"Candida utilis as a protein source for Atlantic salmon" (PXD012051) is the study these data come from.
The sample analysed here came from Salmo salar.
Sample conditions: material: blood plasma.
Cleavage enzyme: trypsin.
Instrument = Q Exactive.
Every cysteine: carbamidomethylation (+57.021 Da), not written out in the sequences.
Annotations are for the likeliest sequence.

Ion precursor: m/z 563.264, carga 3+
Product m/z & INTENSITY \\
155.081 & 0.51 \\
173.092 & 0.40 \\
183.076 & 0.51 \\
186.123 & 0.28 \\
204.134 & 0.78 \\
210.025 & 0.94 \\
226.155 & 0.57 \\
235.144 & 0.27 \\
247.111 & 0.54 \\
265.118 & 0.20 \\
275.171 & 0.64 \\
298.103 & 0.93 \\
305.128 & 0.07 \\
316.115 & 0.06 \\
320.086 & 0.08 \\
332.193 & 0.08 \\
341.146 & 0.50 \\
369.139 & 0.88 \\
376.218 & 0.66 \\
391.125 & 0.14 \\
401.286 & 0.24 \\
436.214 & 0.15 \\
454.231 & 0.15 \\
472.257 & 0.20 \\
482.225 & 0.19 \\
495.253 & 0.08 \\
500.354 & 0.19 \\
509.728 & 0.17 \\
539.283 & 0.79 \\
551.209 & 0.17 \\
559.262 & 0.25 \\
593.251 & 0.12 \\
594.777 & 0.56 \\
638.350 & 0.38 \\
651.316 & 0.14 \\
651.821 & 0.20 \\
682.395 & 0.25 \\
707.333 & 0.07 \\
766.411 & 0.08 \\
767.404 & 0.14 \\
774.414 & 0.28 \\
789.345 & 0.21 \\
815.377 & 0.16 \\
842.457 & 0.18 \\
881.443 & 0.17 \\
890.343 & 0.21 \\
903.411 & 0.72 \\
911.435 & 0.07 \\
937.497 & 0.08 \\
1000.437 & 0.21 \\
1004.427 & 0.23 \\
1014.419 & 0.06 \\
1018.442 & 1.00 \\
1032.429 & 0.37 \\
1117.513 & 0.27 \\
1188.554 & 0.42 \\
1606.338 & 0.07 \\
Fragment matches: 204.134 is y2 +GK | 275.171 is y3 +A | 376.218 is y4 +T | 539.283 is y5 +Y | 638.350 is y6 +V | 767.404 is y7 +E | 881.443 is y9 +GG | 1018.442 is y10 +D[Cation:Na] | 509.728 is y10++ | 1117.513 is y11 +V | 559.262 is y11++ | 1188.554 is y12 +A | 594.777 is y12++ | 651.316 is y13++ +I | 316.115 is b3 +EAD | 186.123 is y2-H2O | 1000.437 is y10-H2O | 183.076 is b2-H2O | 298.103 is b3-H2O | 369.139 is b4-H2O | 482.225 is b5-H2O | 789.345 is b8-H2O | 1032.429 is b11-H2O | 173.092 is a2 | 265.118 is int. YT | 651.821 is y13++ iso1
Peptide candidates:
- EADAIAVDGGEVYTAGK with a sodium ion in place of a proton (+21.982 Da) (unlocalised) | probable, 90%
Neutral mass: 1686.770 Da